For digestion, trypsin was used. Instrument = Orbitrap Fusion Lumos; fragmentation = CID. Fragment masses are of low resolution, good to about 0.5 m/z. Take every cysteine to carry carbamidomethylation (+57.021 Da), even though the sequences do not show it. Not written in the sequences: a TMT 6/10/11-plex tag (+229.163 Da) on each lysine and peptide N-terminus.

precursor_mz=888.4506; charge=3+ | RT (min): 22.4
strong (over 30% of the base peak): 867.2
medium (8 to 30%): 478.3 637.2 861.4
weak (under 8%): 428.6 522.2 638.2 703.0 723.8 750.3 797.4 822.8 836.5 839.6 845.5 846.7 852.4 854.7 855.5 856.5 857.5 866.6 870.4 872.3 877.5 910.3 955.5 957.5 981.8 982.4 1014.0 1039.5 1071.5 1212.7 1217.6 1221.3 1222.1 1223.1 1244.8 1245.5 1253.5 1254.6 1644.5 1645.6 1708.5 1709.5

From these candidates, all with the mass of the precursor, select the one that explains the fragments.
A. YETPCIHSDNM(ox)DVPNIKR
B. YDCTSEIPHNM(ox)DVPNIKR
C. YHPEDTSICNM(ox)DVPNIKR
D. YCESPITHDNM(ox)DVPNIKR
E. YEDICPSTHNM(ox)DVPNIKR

The answer is E. Series b and y, matched ions: 12 for A, 11 for B, 11 for C, 11 for D and 18 for E.

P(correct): 99%
Interpreted peaks: 478.3 y(6)++, 522.2 b(2), 637.2 b(3), 638.2 b(3) iso1, 854.7 b(12)++, 856.5 y(5), 857.5 y(5) iso1, 910.3 b(5), 955.5 y(6), 1014.0 y(15)++, 1708.5 b(12), 1709.5 b(12) iso1